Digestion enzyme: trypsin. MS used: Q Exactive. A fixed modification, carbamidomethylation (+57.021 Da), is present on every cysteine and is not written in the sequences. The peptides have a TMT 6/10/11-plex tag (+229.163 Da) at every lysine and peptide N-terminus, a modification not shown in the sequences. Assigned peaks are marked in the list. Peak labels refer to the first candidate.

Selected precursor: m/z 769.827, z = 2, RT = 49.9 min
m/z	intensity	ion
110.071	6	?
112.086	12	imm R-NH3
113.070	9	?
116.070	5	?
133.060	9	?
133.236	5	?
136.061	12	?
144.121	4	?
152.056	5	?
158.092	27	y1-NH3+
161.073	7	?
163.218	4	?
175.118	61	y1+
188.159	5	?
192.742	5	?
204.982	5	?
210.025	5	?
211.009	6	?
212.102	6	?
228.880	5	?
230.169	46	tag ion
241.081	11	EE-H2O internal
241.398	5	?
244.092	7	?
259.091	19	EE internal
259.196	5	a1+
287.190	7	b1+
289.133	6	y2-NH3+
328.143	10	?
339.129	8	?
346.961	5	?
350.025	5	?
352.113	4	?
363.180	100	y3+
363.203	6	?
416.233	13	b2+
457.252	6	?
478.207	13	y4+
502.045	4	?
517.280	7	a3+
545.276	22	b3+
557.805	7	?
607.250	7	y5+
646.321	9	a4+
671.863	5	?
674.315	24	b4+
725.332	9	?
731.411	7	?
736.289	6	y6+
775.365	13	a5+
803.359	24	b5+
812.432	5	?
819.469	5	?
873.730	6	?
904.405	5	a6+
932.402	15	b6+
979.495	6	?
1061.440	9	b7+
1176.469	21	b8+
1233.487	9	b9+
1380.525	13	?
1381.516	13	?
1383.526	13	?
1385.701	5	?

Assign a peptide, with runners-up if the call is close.
GEEEEEEDGMR (99%)

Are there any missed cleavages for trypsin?
No missed sites.

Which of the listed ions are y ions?
y1, y3, y4, y5 and y6.

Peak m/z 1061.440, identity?
For m/z 1061.440, the assignment is b7+: the first 7 residues (GEEEEEE), charge 1+.